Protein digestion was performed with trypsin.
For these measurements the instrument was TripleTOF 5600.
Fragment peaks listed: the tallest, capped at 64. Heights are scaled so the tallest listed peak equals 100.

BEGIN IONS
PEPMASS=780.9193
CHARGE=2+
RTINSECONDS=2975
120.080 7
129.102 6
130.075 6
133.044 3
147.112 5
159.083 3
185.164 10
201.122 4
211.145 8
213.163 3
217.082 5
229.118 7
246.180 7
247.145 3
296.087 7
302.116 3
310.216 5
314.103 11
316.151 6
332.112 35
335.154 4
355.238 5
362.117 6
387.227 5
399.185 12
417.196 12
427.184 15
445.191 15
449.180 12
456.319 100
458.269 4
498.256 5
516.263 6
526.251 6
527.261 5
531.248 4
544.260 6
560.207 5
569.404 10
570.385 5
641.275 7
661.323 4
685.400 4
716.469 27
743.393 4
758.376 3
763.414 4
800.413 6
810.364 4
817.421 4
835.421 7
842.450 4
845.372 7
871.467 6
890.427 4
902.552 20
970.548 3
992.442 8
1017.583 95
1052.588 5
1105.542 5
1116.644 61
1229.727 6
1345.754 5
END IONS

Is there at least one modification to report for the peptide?
No reportable modification.

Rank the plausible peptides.
#1 ESDLVDWFIPLVK 0.99

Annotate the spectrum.
immonium F = 120.080, y1-H2O = 129.102, y1 = 147.112, DL-CO internal = 201.122, IP internal = 211.145, b2 = 217.082, DL internal = 229.118, y2 = 246.180, DW internal = 302.116, b3-H2O = 314.103, SDL internal = 316.151, b3 = 332.112, a4 = 417.196, b4-H2O = 427.184, b4 = 445.191, DWF internal = 449.180, y4 = 456.319, a5 = 516.263, b5-H2O = 526.251, b5 = 544.260, y5 = 569.404, b6-H2O = 641.275, y6 = 716.469, b7 = 845.372, y7 = 902.552, b8 = 992.442, y8 = 1017.583, b9 = 1105.542, y9 = 1116.644, y10 = 1229.727

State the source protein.
Serine/threonine-protein phosphatase 2A 65 kDa regulatory subunit A beta isoform (E5676_scaffold475G00830, A0A5A7SZM8), residues 119 to 131.

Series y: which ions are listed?
y1, y2, y4, y5, y6, y7, y8, y9 and y10.

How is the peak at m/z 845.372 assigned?
m/z 845.372 is b7: the first 7 residues (ESDLVDW), charge 1+.